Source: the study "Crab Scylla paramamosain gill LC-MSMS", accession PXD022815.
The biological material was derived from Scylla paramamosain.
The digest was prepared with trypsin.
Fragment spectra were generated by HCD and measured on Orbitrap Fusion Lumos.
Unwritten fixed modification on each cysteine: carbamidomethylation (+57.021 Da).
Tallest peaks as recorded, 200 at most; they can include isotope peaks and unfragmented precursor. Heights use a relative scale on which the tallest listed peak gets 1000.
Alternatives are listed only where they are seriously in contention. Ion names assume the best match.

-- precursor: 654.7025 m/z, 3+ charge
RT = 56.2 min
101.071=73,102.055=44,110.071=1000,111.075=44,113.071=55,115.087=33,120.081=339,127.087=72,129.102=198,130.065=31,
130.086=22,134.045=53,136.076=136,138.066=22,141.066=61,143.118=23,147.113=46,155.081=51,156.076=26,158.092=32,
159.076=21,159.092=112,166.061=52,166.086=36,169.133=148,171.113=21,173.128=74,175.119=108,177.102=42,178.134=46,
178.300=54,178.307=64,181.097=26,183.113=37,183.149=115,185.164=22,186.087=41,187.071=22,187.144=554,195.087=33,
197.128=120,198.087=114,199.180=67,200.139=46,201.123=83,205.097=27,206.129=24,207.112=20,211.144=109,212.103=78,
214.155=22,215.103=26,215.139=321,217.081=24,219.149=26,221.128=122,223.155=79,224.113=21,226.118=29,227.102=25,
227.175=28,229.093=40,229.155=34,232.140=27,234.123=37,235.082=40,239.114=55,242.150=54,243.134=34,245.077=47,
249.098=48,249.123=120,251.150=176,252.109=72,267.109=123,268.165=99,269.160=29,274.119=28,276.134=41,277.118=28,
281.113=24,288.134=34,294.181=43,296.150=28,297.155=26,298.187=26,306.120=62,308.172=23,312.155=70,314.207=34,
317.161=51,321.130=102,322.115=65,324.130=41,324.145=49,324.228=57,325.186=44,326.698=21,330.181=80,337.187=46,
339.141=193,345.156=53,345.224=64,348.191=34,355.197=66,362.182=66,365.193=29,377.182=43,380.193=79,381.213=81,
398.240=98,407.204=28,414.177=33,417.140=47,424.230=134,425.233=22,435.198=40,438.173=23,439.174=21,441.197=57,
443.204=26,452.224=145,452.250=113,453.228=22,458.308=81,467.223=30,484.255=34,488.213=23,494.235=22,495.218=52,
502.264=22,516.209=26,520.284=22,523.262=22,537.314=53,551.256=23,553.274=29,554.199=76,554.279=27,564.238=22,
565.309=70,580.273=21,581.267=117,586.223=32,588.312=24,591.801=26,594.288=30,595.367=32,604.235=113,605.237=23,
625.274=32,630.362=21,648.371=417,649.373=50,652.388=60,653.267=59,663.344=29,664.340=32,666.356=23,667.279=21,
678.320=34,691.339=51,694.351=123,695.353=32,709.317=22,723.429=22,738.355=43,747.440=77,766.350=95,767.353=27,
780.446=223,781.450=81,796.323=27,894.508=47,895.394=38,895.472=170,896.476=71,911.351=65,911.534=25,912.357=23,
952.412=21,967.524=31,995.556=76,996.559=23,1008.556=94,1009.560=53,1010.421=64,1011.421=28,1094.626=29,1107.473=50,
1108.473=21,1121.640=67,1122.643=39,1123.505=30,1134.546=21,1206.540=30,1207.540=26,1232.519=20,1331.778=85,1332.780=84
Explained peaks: y1 (175.119); y2 (232.140); y3 (345.224); y4 (458.308); y5 (595.367); y5++ (298.187); y6 (652.388); y6++ (326.698); y7 (723.429); y8 (780.446); y9 (895.472); y10 (1008.556); y11 (1121.640); y13 (1331.778); b1 (141.066); b2 (198.087); b3 (345.156); y1-NH3 (158.092); b4-H2O (414.177); a1 (113.071); a3 (317.161); int. GAG (186.087); int. GHL (308.172); int. PIL (324.228); H immonium (110.071); F immonium (120.081); H immonium 13C (111.075); y8 13C (781.450); y9 13C (896.476); y10 13C (1009.560); y11 13C (1122.643); y13 13C (1332.780)
Likeliest peptide: (carb)-PGFSAKPILIDGAGHLLGR
Match probability: 65%
Neutral mass: 1961.086 Da